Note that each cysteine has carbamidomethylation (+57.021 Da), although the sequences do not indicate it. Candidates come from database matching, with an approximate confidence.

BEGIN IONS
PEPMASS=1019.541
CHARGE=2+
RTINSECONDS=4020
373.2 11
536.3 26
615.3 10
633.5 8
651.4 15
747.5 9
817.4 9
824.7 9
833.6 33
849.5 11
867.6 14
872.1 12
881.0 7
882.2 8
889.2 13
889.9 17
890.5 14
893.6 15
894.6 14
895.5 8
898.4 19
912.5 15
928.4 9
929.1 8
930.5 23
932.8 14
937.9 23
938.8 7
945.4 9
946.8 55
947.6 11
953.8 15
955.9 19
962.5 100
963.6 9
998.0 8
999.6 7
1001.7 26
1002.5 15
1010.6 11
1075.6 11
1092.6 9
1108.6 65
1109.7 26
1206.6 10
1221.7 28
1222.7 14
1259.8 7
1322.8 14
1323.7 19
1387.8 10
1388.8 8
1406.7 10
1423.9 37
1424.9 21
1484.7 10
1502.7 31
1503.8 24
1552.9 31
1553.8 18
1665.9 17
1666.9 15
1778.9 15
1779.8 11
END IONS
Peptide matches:
1) DKEIETTLSQNKDYLIK, probability 0.99
Mods: none
Molecular formula: C89H148N22O32
Cleavages seen: 13 of 16
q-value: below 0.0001
Source protein: Valine--tRNA ligase (valS, A6QHJ8)
Organism: Staphylococcus aureus
Assignments:
373.2 b3 or y3
536.3 y4
615.3 b5
633.5 y5-H2O
651.4 y5
817.4 b7
833.6 y14++ or b14++
881.0 b15-H2O++
893.6 y7
912.5 b8-H2O
930.5 b8
946.8 b16++
962.5 y16++
999.6 b9-H2O
1010.6 precursor-H2O++
1108.6 y9
1109.7 y9 M+1
1221.7 y10
1222.7 y10 M+1
1259.8 b11
1322.8 y11
1387.8 b12
1388.8 b12 M+1
1423.9 y12
1424.9 y12 M+1
1484.7 b13-H2O
1502.7 b13
1503.8 b13 M+1
1552.9 y13
1553.8 y13 M+1
1665.9 y14
1666.9 y14 M+1
1778.9 b15
1779.8 b15 M+1

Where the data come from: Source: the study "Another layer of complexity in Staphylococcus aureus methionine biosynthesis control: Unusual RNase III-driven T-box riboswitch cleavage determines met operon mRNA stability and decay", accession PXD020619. The origin of the sample is Staphylococcus aureus subsp. aureus str. Newman. Sample conditions: strain: Newman; material: cells; medium: chemically defined medium without methionine; treatment: methionine addition after methionine deprivation; dose: 10 mM methionine; time: 240 min after methionine addition; method: Orbitrap Elite, label-free. The protease here was trypsin. Precursor fragmentation: CID. Fragment tolerance: 0.5 m/z.